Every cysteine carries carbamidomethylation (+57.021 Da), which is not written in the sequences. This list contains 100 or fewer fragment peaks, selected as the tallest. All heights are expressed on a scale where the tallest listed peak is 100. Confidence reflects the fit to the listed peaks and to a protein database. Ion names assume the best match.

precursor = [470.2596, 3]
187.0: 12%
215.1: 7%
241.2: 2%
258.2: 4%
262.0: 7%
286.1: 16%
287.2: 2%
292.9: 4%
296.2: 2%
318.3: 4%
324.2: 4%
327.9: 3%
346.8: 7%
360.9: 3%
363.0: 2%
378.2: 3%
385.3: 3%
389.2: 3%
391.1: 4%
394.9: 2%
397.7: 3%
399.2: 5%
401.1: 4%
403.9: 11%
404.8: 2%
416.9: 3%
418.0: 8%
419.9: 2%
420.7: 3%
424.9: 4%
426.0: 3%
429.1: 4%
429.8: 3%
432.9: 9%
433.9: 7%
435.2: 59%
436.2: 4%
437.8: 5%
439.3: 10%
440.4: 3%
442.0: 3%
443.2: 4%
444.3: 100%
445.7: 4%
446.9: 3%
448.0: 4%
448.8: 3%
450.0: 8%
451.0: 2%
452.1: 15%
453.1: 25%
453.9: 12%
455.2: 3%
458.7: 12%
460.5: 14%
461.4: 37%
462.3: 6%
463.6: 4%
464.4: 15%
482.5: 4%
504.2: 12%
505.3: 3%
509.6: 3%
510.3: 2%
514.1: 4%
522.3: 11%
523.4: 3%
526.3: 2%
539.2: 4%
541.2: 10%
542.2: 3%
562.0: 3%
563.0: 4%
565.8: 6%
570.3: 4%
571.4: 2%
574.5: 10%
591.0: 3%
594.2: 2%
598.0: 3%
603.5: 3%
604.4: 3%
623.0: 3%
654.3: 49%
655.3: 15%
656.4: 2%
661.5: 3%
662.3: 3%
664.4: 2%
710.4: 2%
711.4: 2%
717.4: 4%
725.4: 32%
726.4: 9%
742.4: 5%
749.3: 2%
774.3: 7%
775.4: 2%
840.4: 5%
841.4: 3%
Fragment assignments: 385.3 is b3 | 391.1 is y3 | 403.9 is b7++ | 435.2 is y8-H2O++ | 444.3 is y8++ | 453.1 is b8++ | 464.4 is prec-H2O+++ | 504.2 is y4 | 522.3 is b4 | 523.4 is b4 M+1 | 574.5 is b10++ | 717.4 is y6 | 774.3 is y7 | 775.4 is y7 M+1
Best hit: RIDHLGNVIESR (almost certain, 99%)
PTMs: none | Theoretical neutral mass: 1407.7583 Da | Precursor error: -0.9 ppm | Bonds covered: 8 of 11 | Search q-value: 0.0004 | Measured neutral mass: 1407.757 Da | Residues whose order the peaks leave open: R1-D3, S11-R12

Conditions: Digestion protease: trypsin. Fragment ions were generated by CID. The fragment scans are low resolution (about ±0.5 m/z).